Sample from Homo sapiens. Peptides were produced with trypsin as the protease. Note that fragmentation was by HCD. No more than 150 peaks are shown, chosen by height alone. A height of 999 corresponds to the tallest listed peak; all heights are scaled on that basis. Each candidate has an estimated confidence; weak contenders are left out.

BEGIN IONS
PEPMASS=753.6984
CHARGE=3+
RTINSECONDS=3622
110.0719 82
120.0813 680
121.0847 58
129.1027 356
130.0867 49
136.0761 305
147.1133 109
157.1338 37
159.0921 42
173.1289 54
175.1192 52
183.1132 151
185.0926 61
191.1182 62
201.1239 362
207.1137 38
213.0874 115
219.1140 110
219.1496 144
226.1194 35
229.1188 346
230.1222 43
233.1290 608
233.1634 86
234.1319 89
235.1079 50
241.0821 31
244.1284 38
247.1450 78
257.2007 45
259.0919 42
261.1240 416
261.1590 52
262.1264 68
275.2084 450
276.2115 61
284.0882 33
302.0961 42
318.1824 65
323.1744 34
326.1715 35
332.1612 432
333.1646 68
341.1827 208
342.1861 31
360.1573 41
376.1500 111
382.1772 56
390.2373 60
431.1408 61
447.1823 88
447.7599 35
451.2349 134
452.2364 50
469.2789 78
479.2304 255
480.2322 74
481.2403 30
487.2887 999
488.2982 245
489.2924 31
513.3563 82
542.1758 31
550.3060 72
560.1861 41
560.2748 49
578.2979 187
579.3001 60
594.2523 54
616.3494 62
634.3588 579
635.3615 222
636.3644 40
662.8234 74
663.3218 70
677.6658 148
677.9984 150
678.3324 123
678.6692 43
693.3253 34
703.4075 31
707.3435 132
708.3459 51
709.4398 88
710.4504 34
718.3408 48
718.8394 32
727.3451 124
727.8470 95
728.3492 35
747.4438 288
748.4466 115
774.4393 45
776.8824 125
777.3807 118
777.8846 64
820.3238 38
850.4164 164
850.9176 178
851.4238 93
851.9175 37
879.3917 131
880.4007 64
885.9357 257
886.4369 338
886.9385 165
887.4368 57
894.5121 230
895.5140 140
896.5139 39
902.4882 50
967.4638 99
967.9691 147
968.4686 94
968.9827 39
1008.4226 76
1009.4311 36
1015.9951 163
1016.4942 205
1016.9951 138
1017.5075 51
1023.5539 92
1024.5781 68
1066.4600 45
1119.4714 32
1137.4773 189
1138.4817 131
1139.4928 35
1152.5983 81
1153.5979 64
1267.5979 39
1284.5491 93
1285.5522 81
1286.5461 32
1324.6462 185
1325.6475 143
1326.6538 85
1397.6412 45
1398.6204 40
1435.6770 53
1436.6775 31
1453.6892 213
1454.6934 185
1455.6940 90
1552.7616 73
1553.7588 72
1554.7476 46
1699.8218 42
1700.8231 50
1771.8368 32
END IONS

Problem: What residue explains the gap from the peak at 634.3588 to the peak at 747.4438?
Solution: Observed difference: 113.0850. Matching residue: leucine or isoleucine (L/I). Residue mass: 113.0841.

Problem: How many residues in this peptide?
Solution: 19 residues.

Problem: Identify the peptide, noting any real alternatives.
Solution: IDPYAFVEGDEEFLFPDKK [near certain, 99%]

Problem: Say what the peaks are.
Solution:
120.0813 imm. F
121.0847 imm. F isotope
129.1027 y1-H2O
130.0867 y1-NH3
136.0761 imm. Y
147.1133 y1
185.0926 DP-CO internal
191.1182 AF-CO internal
201.1239 a2
207.1137 YA-CO internal
213.0874 DP internal
219.1140 AF internal
219.1496 FV-CO internal
229.1188 b2
230.1222 b2 isotope
233.1290 PY-CO internal
233.1634 FL-CO internal
234.1319 PY-CO internal isotope
235.1079 YA internal
241.0821 EE-H2O internal
244.1284 DK internal
247.1450 FV internal
259.0919 EE internal
261.1240 PY internal
261.1590 FL internal
262.1264 PY internal isotope
275.2084 y2
276.2115 y2 isotope
318.1824 AFV internal
326.1715 b3
332.1612 PYA internal
333.1646 PYA internal isotope
341.1827 PDK internal
342.1861 PDK internal isotope
360.1573 FPD internal
376.1500 DPY internal
382.1772 YAF internal
390.2373 y3
431.1408 EGDE internal
447.7599 y7++
469.2789 y4-H2O
479.2304 PYAF internal
480.2322 PYAF internal isotope
481.2403 PYAF internal 2nd isotope
487.2887 y4
560.2748 b5
578.2979 PYAFV internal
579.3001 PYAFV internal isotope
616.3494 y5-H2O
634.3588 y5
635.3615 y5 isotope
636.3644 y5 2nd isotope
662.8234 y11++
663.3218 y11++ isotope
677.6658 y17+++
677.9984 y17+++ isotope
678.3324 y17+++ 2nd isotope
678.6692 y17+++ 3rd isotope
707.3435 b6
708.3459 b6 isotope
718.3408 y12-H2O++
718.8394 y12-H2O++ isotope
727.3451 y12++
727.8470 y12++ isotope
728.3492 y12++ 2nd isotope
747.4438 y6
748.4466 y6 isotope
776.8824 y13++
777.3807 y13++ isotope
777.8846 y13++ 2nd isotope
850.4164 y14++
850.9176 y14++ isotope
851.4238 y14++ 2nd isotope
885.9357 y15++
886.4369 y15++ isotope
886.9385 y15++ 2nd isotope
887.4368 y15++ 3rd isotope
894.5121 y7
895.5140 y7 isotope
896.5139 y7 2nd isotope
967.4638 y16++
967.9691 y16++ isotope
968.4686 y16++ 2nd isotope
1015.9951 y17++
1016.4942 y17++ isotope
1016.9951 y17++ 2nd isotope
1023.5539 y8
1152.5983 y9
1153.5979 y9 isotope
1324.6462 y11
1325.6475 y11 isotope
1326.6538 y11 2nd isotope
1435.6770 y12-H2O
1436.6775 y12-H2O isotope
1453.6892 y12
1454.6934 y12 isotope
1455.6940 y12 2nd isotope
1552.7616 y13
1553.7588 y13 isotope
1699.8218 y14
1700.8231 y14 isotope